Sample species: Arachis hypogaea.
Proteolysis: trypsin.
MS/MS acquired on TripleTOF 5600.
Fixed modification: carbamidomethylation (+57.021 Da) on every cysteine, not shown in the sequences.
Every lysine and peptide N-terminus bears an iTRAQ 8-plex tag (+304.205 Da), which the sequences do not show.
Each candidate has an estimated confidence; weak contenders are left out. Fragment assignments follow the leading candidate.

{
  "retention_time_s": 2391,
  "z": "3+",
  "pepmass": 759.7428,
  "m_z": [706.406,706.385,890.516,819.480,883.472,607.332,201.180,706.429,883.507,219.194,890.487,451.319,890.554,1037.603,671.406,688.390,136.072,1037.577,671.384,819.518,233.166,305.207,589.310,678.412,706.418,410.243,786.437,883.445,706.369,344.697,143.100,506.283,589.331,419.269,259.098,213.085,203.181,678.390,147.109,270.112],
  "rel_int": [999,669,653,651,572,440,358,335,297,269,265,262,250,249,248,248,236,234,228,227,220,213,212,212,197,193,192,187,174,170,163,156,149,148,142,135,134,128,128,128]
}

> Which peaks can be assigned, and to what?
  213.09 int DP
  451.32 y1
  506.28 b3
  589.33 b4-18
  607.33 b4
  671.41 y3
  678.41 a5
  688.39 b5-18
  706.41 b5
  786.44 y4
  819.48 b6
  883.47 y5
  890.52 b7
  1037.60 b8

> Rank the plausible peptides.
GGSTVIAFIEDPDGYK
ID confidence: confident